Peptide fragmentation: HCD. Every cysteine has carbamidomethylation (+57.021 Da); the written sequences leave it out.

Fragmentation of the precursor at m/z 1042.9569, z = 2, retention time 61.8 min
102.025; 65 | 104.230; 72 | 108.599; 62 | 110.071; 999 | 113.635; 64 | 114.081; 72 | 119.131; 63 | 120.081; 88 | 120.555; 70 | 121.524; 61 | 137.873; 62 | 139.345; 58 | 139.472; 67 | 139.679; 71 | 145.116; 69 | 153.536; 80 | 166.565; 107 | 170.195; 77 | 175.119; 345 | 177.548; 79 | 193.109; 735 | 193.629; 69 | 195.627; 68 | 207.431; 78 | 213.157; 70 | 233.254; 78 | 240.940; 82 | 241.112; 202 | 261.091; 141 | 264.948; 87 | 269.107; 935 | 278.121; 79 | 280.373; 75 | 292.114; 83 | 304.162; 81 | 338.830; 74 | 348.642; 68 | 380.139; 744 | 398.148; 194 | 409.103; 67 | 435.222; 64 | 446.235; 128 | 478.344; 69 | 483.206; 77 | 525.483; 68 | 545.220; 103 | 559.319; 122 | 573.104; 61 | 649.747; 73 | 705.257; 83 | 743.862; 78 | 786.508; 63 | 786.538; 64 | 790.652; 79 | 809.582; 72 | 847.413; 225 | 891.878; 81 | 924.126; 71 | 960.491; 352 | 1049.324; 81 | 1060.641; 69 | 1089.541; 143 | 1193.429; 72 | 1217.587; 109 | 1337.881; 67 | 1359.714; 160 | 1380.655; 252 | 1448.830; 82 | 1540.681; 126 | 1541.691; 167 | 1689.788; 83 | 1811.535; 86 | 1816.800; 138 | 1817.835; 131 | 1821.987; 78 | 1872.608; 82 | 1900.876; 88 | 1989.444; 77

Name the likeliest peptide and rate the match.
HMEFCYQELCQLAAER
Assignment confidence: 0.99

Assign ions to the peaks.
110.071 = Imm-H | 120.081 = Imm-F | 175.119 = y1 | 241.112 = a2 | 261.091 = internal ME | 269.107 = b2 | 304.162 = y2 | 380.139 = b3-18 | 398.148 = b3 | 446.235 = y4 | 545.220 = b4 | 559.319 = y5 | 705.257 = b5 | 847.413 = y7 | 960.491 = y8 | 1089.541 = y9 | 1217.587 = y10 | 1380.655 = y11 | 1540.681 = y12 | 1541.691 = y12+i | 1816.800 = y14

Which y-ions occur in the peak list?
y1, y2, y4, y5, y7, y8, y9, y10, y11, y12 and y14.

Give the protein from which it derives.
Spectrin beta chain, non-erythrocytic 1 (SPTBN1, Q01082), residues 615 to 630.

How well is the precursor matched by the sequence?
The theoretical value, m/z 1042.9530, yields a relative error of +3.8 ppm.